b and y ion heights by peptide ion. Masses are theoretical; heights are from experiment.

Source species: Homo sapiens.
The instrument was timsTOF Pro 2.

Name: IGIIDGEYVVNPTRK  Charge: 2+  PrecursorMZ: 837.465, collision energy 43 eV
284.197	65	b_3+
501.314	100	y_4+
512.308	62	b_5+
615.357	61	y_5+
714.426	80	y_6+
813.494	65	y_7+
861.435	51	b_8+
976.557	44	y_8+
1059.572	8	b_10+
1105.600	49	y_9+
1162.621	42	y_10+
1173.615	18	b_11+
1277.648	51	y_11+
1390.733	42	y_12+
1503.817	42	y_13+
1560.838	55	y_14+

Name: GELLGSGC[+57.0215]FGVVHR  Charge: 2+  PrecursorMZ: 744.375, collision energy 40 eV
312.178	81	y_2+
411.246	32	y_3+
413.239	36	b_4+
470.261	50	b_5+
567.336	64	y_5+
714.405	33	y_6+
874.435	23	y_7+
931.457	24	y_8+
1018.489	100	y_9+
1075.510	71	y_10+
1077.503	44	b_11+
1176.572	34	b_12+
1188.594	44	y_11+
1313.631	23	b_13+

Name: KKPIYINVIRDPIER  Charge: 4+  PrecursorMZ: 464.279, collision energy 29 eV
393.217	19	y_6++
499.293	100	y_8++
514.298	55	y_4+
556.315	85	y_9++
612.857	63	y_10++
630.397	93	b_5+
694.388	23	y_11++
743.481	48	b_6+
799.457	70	y_13++

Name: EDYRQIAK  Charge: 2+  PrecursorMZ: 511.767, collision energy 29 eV
218.150	73	y_2+
459.293	46	y_4+
564.241	53	b_4+
615.394	85	y_5+
692.300	43	b_5+
778.457	35	y_6+
805.384	58	b_6+
876.421	100	b_7+
893.484	58	y_7+

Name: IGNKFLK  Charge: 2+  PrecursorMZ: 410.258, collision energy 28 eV
260.197	25	y_2+
407.265	22	y_3+
413.251	20	b_4+
535.360	32	y_4+
560.319	49	b_5+
649.403	25	y_5+
673.403	18	b_6+
706.425	100	y_6+

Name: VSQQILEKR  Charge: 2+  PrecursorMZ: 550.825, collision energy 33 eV
303.214	72	y_2+
432.257	45	y_3+
443.225	14	b_4+
545.341	100	y_4+
658.425	37	y_5+
786.483	43	y_6+
798.436	23	b_7+
914.542	38	y_7+
1001.574	59	y_8+